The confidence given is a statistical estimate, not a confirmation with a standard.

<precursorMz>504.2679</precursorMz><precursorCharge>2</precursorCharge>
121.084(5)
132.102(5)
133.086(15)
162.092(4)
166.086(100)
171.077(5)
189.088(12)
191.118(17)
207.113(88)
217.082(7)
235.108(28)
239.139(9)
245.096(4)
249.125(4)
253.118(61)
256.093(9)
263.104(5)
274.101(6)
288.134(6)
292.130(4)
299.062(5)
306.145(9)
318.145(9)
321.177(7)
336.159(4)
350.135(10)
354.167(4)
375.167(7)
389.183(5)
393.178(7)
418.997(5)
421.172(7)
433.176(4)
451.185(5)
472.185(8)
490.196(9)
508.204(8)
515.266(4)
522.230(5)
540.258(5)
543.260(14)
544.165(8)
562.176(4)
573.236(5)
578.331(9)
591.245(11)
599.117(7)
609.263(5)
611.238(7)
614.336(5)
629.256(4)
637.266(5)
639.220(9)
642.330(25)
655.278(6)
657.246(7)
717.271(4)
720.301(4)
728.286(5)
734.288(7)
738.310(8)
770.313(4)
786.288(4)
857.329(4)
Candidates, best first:
1. M(ox)PQGLVISF 0.99
Modified residues: oxidation on M1; Calculated monoisotopic mass: 1006.5158 Da; Error: +5.4 ppm; Backbone bonds with an ion: 5 of 8; Protein's organism: Homo sapiens
Fragment assignments:
121.084(5) <unassigned>
132.102(5) <unassigned>
133.086(15) <unassigned>
162.092(4) <unassigned>
166.086(100) <y1>
171.077(5) <unassigned>
189.088(12) <unassigned>
191.118(17) <unassigned>
207.113(88) <unassigned>
217.082(7) <unassigned>
235.108(28) <y2-H2O>
239.139(9) <unassigned>
245.096(4) <b2>
249.125(4) <unassigned>
253.118(61) <y2>
256.093(9) <unassigned>
263.104(5) <unassigned>
274.101(6) <unassigned>
288.134(6) <unassigned>
292.130(4) <unassigned>
299.062(5) <unassigned>
306.145(9) <unassigned>
318.145(9) <unassigned>
321.177(7) <unassigned>
336.159(4) <unassigned>
350.135(10) <unassigned>
354.167(4) <unassigned>
375.167(7) <unassigned>
389.183(5) <unassigned>
393.178(7) <unassigned>
418.997(5) <unassigned>
421.172(7) <unassigned>
433.176(4) <unassigned>
451.185(5) <unassigned>
472.185(8) <unassigned>
490.196(9) <unassigned>
508.204(8) <unassigned>
515.266(4) <a5>
522.230(5) <unassigned>
540.258(5) <unassigned>
543.260(14) <b5>
544.165(8) <unassigned>
562.176(4) <unassigned>
573.236(5) <unassigned>
578.331(9) <b6-CH4SO>
591.245(11) <unassigned>
599.117(7) <unassigned>
609.263(5) <unassigned>
611.238(7) <unassigned>
614.336(5) <a6>
629.256(4) <unassigned>
637.266(5) <unassigned>
639.220(9) <unassigned>
642.330(25) <b6>
655.278(6) <unassigned>
657.246(7) <unassigned>
717.271(4) <unassigned>
720.301(4) <unassigned>
728.286(5) <unassigned>
734.288(7) <unassigned>
738.310(8) <unassigned>
770.313(4) <unassigned>
786.288(4) <unassigned>
857.329(4) <unassigned>

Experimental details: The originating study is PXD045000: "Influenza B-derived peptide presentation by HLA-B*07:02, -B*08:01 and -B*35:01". Sampled organism(s): Homo sapiens. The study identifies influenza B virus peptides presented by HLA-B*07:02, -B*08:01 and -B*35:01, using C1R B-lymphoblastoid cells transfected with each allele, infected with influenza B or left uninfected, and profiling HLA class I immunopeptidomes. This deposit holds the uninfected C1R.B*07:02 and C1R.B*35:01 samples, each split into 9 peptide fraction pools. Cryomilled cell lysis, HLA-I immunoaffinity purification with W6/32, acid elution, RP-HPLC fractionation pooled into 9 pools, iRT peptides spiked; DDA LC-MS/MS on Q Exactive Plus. Sample details: strain: C1R.B*35:01; material: B-lymphoblastoid cells; genotype: transfected with HLA-B*35:01; treatment: uninfected; extract: HLA class I peptides immunopurified with W6/32 antibody; fraction: pool 6. Data were acquired on peptides that had not been treated with a protease.